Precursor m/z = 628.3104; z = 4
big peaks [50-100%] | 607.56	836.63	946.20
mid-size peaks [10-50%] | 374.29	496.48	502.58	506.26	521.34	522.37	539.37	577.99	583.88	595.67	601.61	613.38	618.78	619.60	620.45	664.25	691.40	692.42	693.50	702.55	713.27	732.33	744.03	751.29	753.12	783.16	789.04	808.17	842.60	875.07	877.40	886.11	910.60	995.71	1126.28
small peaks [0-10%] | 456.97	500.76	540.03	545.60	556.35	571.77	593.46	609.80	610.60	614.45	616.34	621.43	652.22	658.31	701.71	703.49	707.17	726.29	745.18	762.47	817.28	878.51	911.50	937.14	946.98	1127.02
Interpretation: HFKEPSSVVSSSMTEDAAVFGGLK (prob. 0.99)
Modifications: none
Molecular formula: C110H172N28O37S
Calculated monoisotopic mass: 2509.2159 Da
Error: -1.4 ppm
Share of listed intensity explained: 60%
Backbone bonds with an ion: 15 of 23
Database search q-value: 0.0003
Observed mass: 2509.212 Da
Peak labels:
| m/z | ion |
|---|---|
| 374.29 | y4 |
| 521.34 | y5 |
| 620.45 | y6 |
| 691.40 | y7 |
| 762.47 | y8 |
| 877.40 | y9 |
| 726.29 | b6 |
| 456.97 | b8++ |
| 506.26 | b9++ |
| 593.46 | b11++ |
| 702.55 | b13++ |
| 753.12 | b14++ |
| 502.58 | b14+++ |
| 817.28 | b15++ |
| 875.07 | b16++ |
| 583.88 | b16+++ |
| 910.60 | b17++ |
| 607.56 | b17+++ |
| 946.20 | b18++ |
| 995.71 | b19++ |
| 664.25 | b19+++ |
| 713.27 | b20+++ |
| 732.33 | b21+++ |
| 1126.28 | b22++ |
| 751.29 | b22+++ |
| 789.04 | b23+++ |
| 744.03 | b14-H2O++ |
| 522.37 | y5 13C |
| 621.43 | y6 13C |
| 692.42 | y7 13C |
| 878.51 | y9 13C |

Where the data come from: The digest was prepared with trypsin. Data were collected with CID fragmentation on LTQ Orbitrap. Low-resolution MS/MS; allow 0.5 m/z on fragment masses.